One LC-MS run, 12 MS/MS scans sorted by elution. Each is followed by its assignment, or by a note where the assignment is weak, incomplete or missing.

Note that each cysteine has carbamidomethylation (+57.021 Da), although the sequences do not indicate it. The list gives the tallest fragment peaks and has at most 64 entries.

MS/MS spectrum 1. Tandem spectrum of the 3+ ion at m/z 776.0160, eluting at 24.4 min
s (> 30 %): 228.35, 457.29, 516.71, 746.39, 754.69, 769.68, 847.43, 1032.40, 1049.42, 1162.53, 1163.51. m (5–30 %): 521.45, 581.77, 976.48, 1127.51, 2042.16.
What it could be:
  KAM[Oxidation]AEEDNGSIGEETDSSPGRK at M+2: 85%
  another sequence or form: 15%
Elemental formula: C91H150N28O41S; Calculated mass: 2323.0234 Da; Cleavages seen: 6 of 21; From protein: Stromal interaction molecule 1 (Stim1, P70302); Taxon: Mus musculus
Identified fragments: 457.29: y4; 746.39: y7; 847.43: y8; 976.48: y9; 581.77: y11++; 1049.42: b10; 1162.53: b11; 1032.40: b10-NH3; 516.71: b10-NH3++; 769.68: prec-NH3+++

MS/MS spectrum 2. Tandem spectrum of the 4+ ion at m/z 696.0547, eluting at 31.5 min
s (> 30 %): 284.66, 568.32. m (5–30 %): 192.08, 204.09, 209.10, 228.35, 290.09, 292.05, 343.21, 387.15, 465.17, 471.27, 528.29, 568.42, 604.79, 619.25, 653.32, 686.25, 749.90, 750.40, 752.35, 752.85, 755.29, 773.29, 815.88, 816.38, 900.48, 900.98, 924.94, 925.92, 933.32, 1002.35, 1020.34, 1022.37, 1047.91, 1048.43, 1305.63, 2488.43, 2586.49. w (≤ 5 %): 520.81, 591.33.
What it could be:
  AHTESCSCSLQQSPHADN[Deamidated]TTPGAPAR: 80%
  another sequence or form: 20%
Identified fragments: 343.21: y3; 471.27: y5; 568.32: y6; 284.66: y6++; 604.79: y12++; 1305.63: y13; 653.32: y13++; 924.94: y18++; 209.10: b2; 686.25: b6; 773.29: b7; 387.15: b7++; 933.32: b8; 1020.34: b9; 752.35: y15-NH3++; 815.88: y16-H2O++; 816.38: y16-NH3++; 755.29: b7-H2O; 1002.35: b9-H2O; 1047.91: b19-H2O++; 752.85: y15-NH3++ iso1

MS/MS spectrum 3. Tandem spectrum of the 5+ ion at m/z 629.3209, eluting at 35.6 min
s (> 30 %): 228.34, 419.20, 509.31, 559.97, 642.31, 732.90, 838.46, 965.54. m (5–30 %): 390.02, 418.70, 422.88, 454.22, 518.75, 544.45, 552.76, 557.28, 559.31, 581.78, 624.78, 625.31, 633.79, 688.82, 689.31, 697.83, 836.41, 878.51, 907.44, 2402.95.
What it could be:
  REHANIDAQSGSQAPNPSTTISPGKSPPPAK at M+2: 90%
Elemental formula: C132H214N42O47; Calculated mass: 3139.5647 Da; Cleavages seen: 9 of 30; From protein: NAD-dependent protein deacetylase sirtuin-2 (Sirt2, Q8VDQ8); Taxon: Mus musculus
Identified fragments: 509.31: y5; 878.51: y9; 965.54: y10; 732.90: y15++; 838.46: y17++; 559.31: y17+++; 836.41: b7; 418.70: b7++; 907.44: b8; 454.22: b8++; 633.79: b12++; 697.83: b13++; 552.76: b10-H2O++; 581.78: b11-NH3++; 624.78: b12-H2O++; 688.82: b13-H2O++; 689.31: b13-NH3++; 625.31: prec-H2O^5; 419.20: b7++ iso1

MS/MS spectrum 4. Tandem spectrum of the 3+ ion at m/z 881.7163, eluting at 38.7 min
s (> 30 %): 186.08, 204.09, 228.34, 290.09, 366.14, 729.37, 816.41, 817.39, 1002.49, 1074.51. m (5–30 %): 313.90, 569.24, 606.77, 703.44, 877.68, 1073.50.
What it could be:
  ESQNQSDSKDYGTEAWSPQNSQR at M+1: 60%
  another sequence or form: 40%
Identified fragments: 729.37: y6; 816.41: y7; 1002.49: y8; 1073.50: y9; 569.24: b5-H2O; 1074.51: y9 iso1

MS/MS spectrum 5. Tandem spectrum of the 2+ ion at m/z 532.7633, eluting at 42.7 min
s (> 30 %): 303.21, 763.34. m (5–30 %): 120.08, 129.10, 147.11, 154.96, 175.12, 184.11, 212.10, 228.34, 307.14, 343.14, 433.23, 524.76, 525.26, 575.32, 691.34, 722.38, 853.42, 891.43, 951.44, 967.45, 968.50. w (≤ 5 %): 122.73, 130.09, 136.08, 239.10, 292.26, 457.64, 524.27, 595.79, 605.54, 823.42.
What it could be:
  PNMFGKENK: 99%
Elemental formula: C46H73N13O14S; Calculated mass: 1063.5121 Da; Cleavages seen: 5 of 8; From protein: EH domain-containing protein 4 (Ehd4, Q9EQP2); Taxon: Mus musculus
Identified fragments: 147.11: y1; 575.32: y5; 722.38: y6; 853.42: y7; 967.45: y8; 212.10: b2; 343.14: b3; 129.10: y1-H2O; 130.09: y1-NH3; 184.11: a2; 120.08: immonium F

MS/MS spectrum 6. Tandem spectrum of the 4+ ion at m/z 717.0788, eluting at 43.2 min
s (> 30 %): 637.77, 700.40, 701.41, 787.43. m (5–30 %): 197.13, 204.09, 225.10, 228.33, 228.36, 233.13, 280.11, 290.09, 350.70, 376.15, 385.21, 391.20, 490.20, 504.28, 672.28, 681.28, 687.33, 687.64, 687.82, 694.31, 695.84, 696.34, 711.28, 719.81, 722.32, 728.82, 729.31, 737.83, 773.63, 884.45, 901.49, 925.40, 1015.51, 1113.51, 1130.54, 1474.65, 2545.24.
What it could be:
  HSSTDSNKASSGDISPYDNNSPVLSER at M+1: 90%
Elemental formula: C116H182N36O49; Calculated mass: 2863.2856 Da; Cleavages seen: 11 of 26; From protein: Rho GTPase-activating protein 6 (Arhgap6, O54834); Taxon: Mus musculus
Identified fragments: 391.20: y3; 504.28: y4; 700.40: y6; 350.70: y6++; 787.43: y7; 901.49: y8; 1015.51: y9; 1130.54: y10; 695.84: y12++; 225.10: b2; 637.77: b13++; 694.31: b14++; 1474.65: b15; 737.83: b15++; 925.40: b18++; 722.32: b21+++; 385.21: y7-H2O++; 884.45: y8-NH3; 1113.51: y10-NH3; 687.33: y12-NH3++; 711.28: b7-H2O; 728.82: b15-H2O++; 729.31: b15-NH3++; 197.13: internal PV; 376.15: internal PYD; 490.20: internal PYDN

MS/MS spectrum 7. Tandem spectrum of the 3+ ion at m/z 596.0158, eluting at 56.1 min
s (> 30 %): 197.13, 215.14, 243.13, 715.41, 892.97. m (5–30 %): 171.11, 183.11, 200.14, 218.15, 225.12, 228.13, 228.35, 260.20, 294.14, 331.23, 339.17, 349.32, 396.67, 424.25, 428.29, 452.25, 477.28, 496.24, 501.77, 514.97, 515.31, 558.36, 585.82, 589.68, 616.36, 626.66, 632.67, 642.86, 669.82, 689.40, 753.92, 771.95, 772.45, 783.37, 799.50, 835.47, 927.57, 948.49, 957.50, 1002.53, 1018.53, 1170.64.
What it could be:
  ELLPTKDRQYLPALK at M+1: 99%
Elemental formula: C82H137N21O23; Calculated mass: 1784.0196 Da; Cleavages seen: 7 of 14
Identified fragments: 260.20: y2; 331.23: y3; 428.29: y4; 616.36: y10++; 715.41: y12++; 771.95: y13++; 514.97: y13+++; 243.13: b2; 477.28: b8++; 225.12: b2-H2O; 215.14: a2; 589.68: prec-H2O+++; 772.45: y13++ iso1

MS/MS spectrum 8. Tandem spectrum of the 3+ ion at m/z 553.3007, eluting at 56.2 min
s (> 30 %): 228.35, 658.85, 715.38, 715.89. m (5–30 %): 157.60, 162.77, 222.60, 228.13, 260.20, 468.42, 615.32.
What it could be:
  GGILSNERDVDLQLK at M+1: 90%
Elemental formula: C70H121N21O25; Calculated mass: 1655.8842 Da; Cleavages seen: 4 of 14; From protein: Multimerin-1 (Mmrn1, B2RPV6); Taxon: Mus musculus
Identified fragments: 260.20: y2; 615.32: y10++; 658.85: y11++; 715.38: y12++; 228.13: b3; 715.89: y12++ iso1

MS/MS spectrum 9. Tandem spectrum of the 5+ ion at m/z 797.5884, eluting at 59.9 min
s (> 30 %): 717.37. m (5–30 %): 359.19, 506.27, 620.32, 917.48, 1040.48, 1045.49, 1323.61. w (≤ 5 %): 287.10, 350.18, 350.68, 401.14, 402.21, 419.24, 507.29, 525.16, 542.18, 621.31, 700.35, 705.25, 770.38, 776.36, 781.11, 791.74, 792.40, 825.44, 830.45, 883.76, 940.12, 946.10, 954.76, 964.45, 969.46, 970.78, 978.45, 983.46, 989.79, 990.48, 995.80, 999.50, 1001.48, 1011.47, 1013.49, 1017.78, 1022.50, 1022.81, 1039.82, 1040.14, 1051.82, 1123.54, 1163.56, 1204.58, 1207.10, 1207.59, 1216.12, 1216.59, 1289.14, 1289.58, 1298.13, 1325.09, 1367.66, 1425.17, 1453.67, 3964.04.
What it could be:
  DNGNGTYSCSYVPRKPVKHTAM[Oxidation]VSWGGVSIPNSPFR at M+2: 45%
  DNGN[Deamidated]GTYSCSYVPRKPVKHTAM[Oxidation]VSWGGVSIPNSPFR at M+1: 10%
  another sequence or form: 45%
Identified fragments for the leading candidate: 419.24: y3; 506.27: y4; 620.32: y5; 717.37: y6; 359.19: y6++; 830.45: y7; 917.48: y8; 287.10: b3; 401.14: b4; 1022.50: b28+++; 402.21: y3-NH3; 700.35: y6-NH3; 350.18: y6-H2O++; 350.68: y6-NH3++; 542.18: b6-NH3; 705.25: b7-NH3; 1325.09: b24-NH3++

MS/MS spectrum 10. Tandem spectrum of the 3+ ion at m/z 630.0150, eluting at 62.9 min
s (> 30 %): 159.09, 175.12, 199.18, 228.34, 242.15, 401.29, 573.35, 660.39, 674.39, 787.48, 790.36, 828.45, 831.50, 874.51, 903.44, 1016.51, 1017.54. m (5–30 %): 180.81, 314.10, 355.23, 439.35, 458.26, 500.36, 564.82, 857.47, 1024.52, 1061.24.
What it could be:
  TKEVIQEWSLTNIK[Carbamyl]R: 90%
Elemental formula: C83H138N24O26; Calculated mass: 1887.0214 Da; Cleavages seen: 7 of 14; From protein: Talin-1 (Tln1, P26039); Taxon: Mus musculus
Identified fragments: 175.12: y1; 573.35: y4; 674.39: y5; 787.48: y6; 874.51: y7; 458.26: b4; 828.45: b7; 857.47: b14++; 159.09: immonium W

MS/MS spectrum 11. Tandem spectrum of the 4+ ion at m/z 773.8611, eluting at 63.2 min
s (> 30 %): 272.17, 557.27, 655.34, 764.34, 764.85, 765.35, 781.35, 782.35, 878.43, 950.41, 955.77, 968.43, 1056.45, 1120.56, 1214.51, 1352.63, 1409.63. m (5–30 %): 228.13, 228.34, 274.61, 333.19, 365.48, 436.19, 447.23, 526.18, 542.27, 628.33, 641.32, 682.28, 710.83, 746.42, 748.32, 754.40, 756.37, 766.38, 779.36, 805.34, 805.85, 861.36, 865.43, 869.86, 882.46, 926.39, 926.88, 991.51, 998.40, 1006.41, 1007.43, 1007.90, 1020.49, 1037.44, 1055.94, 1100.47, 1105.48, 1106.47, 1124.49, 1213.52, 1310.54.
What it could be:
  QVPDKSNIVVCLENGQWSSHETFCEK at M+1: 98%
Elemental formula: C132H203N37O45S2; Calculated mass: 3090.4175 Da; Cleavages seen: 14 of 25
Identified fragments: 436.19: y3; 950.41: y7; 1037.44: y8; 1124.49: y9; 1310.54: y10; 748.32: y12++; 805.34: y13++; 869.86: y14++; 926.39: y15++; 1006.41: y16++; 1055.94: y17++; 1105.48: y18++; 228.13: b2; 655.34: b6; 882.46: b8; 1106.47: y9-H2O; 861.36: y14-NH3++; 865.43: b8-NH3; 805.85: y13++ iso1; 1056.45: y17++ iso1

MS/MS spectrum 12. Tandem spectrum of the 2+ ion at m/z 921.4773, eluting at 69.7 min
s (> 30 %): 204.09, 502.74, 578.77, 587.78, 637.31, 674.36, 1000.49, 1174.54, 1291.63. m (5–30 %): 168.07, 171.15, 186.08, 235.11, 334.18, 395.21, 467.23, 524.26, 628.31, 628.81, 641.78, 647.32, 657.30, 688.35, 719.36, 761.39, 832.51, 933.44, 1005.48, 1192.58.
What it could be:
  RMSTVVSGDASTVYAVVV at M+1: 80%
  another sequence or form: 20%
Identified fragments: 674.36: b6; 761.39: b7; 933.44: b9; 467.23: b9++; 502.74: b10++; 1192.58: b12; 1291.63: b13; 1174.54: b12-H2O; 587.78: b12-H2O++; 637.31: b13-H2O++

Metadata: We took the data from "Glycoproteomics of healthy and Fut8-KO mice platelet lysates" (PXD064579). The sample material stems from Mus musculus. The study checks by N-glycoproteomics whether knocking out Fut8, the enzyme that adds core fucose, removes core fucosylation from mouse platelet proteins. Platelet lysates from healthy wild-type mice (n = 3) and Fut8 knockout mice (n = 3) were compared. Proteolytic enzyme: trypsin. Peptides were fragmented with HCD and the spectra were recorded on Orbitrap Exploris 480.